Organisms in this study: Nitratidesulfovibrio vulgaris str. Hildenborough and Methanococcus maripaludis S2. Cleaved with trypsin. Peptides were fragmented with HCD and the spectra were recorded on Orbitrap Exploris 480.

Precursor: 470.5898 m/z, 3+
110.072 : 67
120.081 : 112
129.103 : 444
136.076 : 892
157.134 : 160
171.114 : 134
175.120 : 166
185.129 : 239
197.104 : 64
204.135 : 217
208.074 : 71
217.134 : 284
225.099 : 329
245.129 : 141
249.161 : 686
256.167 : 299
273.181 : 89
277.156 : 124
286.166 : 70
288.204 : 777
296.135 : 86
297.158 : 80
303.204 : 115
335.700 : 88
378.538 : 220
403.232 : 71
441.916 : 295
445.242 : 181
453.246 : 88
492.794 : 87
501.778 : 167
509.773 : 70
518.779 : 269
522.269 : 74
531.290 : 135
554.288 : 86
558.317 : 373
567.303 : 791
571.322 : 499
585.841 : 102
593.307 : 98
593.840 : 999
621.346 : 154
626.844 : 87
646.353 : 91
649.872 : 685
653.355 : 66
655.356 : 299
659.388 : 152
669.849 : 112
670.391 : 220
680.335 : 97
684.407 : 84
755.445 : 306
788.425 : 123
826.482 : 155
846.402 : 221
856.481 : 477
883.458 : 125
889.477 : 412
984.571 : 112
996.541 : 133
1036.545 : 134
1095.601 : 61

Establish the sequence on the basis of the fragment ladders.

The neutral mass calculated from the precursor m/z 470.5898 and charge 3+ is 1408.748 Da.

Beginning at water plus a proton (19.018), read the y ions from the C-terminus:
y1 175.120: +156.102 = R
y2 288.204: +113.084 = L/I
y3 403.232: +115.028 = D
y4 531.290: +128.058 = Q
y5 659.388: +128.098 = K
y6 788.425: +129.037 = E
y7 889.477: +101.052 = T
y8 1036.545: +147.068 = F
Gap between the last y ion and the whole peptide (MH+): 373.21 = a stretch of undetermined residues

Partial sequence: [gap 373.21]FTEKQDLR. Mass does not tell L from I, so L stands for either.

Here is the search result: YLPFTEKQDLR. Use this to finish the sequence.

The gap of 373.21 is YLP, calculated 373.200.
Total: 1408.735 Da calculated, 1408.748 Da from the precursor.

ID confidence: 99%
Assignments: 120.081 = immonium F, 136.076 = immonium Y, 175.120 = y1, 249.161 = a2, 277.156 = b2, 288.204 = y2, 378.538 = y9(3+), 403.232 = y3, 445.242 = y7(2+), 509.773 = y8-H2O(2+), 518.779 = y8(2+), 531.290 = y4, 567.303 = y9(2+), 659.388 = y5, 788.425 = y6, 889.477 = y7, 1036.545 = y8
Apparently also in the isolation window: IGASVKPDDILVGK (3+), giving 171.114 = b2, 204.135 = y2, 303.204 = y3, 856.481 = y8, 883.458 = b9, 984.571 = y9, 996.541 = b10